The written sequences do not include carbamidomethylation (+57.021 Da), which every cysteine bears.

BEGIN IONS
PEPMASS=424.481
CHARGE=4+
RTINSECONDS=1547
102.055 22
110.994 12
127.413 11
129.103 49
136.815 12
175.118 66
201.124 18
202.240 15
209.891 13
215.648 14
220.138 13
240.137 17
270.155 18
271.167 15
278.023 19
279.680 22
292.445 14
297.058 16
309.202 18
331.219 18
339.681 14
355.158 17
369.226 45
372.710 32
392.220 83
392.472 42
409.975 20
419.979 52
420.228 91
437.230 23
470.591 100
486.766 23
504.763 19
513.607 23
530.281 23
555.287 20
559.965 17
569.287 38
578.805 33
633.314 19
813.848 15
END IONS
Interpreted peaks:
mz,ion
175.118,y1 +R
331.219,y2 +R
215.648,y3(2+) +V
279.680,y4(2+) +Q
372.710,y6(2+) +GE
437.230,y7(2+) +E
486.766,y8(2+) +V
530.281,y9(2+) +S
578.805,y10(2+) +P
470.591,y12(3+) +PR
392.220,y13(4+) +R
270.155,b4(2+)
504.763,b9(2+)
569.287,b10(2+) +E
633.314,b11(2+) +Q
271.167,y4-NH3(2+)
102.055,a1
419.979,parent-H2O(4+)
420.228,parent-NH3(4+)
392.472,y13(4+) iso1
Peptide matches:
1. ERPRPSVEGEQVRR (confidence 99%)
Modifications: none; Theoretical neutral mass: 1693.8972 Da; Explained intensity: 65%; Organism: Mus musculus; Precursor neutral mass: 1693.895 Da; Residues whose order the peaks leave open: P3-R4

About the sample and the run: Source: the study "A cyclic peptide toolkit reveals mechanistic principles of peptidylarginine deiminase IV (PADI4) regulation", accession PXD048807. Sample species: Mus musculus. Recorded for this sample: strain: E14 mouse embryonic stem cells; material: cell lysate; genotype: stable expression of human PADI4; extract: cyclic peptide pull-down. The protease used was trypsin. Which instrument and fragmentation? Q Exactive and HCD.